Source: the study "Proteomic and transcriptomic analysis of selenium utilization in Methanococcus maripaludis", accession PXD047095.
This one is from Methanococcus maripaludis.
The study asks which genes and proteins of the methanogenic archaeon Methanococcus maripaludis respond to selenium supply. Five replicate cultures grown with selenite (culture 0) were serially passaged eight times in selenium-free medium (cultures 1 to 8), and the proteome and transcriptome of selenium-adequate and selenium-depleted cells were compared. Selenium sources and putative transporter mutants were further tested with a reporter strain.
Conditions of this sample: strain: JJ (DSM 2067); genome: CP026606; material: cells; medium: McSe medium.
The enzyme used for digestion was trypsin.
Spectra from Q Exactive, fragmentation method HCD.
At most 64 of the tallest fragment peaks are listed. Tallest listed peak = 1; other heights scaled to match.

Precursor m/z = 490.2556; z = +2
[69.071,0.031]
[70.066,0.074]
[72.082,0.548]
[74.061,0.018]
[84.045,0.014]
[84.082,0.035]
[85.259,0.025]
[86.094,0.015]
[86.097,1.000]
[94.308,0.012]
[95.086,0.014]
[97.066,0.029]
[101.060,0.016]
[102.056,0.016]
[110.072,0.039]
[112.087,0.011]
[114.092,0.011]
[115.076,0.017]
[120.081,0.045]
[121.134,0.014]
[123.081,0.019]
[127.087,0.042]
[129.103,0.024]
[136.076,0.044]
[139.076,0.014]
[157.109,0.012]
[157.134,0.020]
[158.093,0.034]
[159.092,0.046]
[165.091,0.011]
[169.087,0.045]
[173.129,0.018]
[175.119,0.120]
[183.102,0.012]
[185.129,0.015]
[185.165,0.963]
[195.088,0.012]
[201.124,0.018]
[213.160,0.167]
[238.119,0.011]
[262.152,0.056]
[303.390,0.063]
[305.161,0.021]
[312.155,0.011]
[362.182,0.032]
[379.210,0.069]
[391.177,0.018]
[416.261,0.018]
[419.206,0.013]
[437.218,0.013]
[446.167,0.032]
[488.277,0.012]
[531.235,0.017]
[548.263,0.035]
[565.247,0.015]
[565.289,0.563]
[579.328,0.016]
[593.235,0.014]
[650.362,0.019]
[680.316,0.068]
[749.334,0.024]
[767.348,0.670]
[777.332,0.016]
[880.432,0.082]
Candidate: VISDWGFR (0.99)
Calculated mass: 978.4923 Da
Error: +4.4 ppm
Explained intensity: 83%
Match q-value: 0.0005
Neutral mass: 978.497 Da
Annotated peaks: 175.119 [y1], 379.210 [y3], 565.289 [y4], 680.316 [y5], 767.348 [y6], 880.432 [y7], 213.160 [b2], 157.109 [y1-H2O], 158.093 [y1-NH3], 305.161 [y2-NH3], 362.182 [y3-NH3], 548.263 [y4-NH3], 749.334 [y6-H2O], 185.165 [a2], 173.129 [int(IS-CO)], 201.124 [int(IS)], 391.177 [int(WGF)], 446.167 [int(SDWG)], 72.082 [Imm-V], 86.097 [Imm-L/I], 112.087 [Imm-R-NH3], 120.081 [Imm-F], 159.092 [Imm-W]